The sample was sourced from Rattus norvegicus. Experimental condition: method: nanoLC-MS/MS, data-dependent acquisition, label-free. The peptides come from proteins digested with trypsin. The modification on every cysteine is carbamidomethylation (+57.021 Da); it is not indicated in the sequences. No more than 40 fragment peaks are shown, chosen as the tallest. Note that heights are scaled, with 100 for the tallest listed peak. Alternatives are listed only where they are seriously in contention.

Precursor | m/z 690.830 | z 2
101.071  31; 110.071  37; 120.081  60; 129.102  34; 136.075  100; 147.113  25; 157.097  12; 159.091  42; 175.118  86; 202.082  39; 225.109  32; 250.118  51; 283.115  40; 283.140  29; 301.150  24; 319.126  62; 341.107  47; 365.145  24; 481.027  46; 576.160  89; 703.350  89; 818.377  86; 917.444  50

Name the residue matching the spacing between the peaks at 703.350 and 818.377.
With a residue mass of 115.027, aspartate (D) matches the gap of 115.027.

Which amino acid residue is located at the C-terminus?
R, that is, arginine.

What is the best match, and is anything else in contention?
VSNYVDWINDR (confidence 99%)

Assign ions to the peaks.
{"y1": 175.118, "y5": 703.350, "y6": 818.377, "y7": 917.444, "b3": 301.150, "b3-18": 283.140, "SN internal": 202.082, "SNY internal": 365.145, "immonium Y": 136.075, "immonium W": 159.091}

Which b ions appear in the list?
b3.